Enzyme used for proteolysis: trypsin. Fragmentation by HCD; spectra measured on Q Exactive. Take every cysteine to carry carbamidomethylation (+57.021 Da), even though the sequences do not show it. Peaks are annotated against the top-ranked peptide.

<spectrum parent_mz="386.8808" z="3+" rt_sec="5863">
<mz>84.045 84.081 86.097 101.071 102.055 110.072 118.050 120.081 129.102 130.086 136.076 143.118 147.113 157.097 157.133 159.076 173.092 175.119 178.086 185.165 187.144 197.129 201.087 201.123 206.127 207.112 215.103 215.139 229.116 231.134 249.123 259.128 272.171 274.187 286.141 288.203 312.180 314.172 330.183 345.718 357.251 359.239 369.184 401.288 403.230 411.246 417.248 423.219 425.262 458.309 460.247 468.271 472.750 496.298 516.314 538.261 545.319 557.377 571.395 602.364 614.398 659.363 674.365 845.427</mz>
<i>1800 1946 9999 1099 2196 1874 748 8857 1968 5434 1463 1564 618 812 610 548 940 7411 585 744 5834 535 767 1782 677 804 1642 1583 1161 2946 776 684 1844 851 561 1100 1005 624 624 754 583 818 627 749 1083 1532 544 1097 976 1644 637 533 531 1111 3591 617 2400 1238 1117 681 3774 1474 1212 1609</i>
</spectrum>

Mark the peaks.
mz,ion
84.045,immonium E-H2O
86.097,immonium L/I
102.055,immonium E
110.072,immonium H
136.076,immonium Y
175.119,y1
187.144,a2
197.129,b2-H2O
215.139,b2
286.141,internal VGE
312.180,y2
330.183,y5++
423.219,y7++
425.262,y3
472.750,y8++
496.298,y4
659.363,y5
845.427,y7

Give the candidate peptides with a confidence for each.
TLVGEYAIHR (prob. 0.99)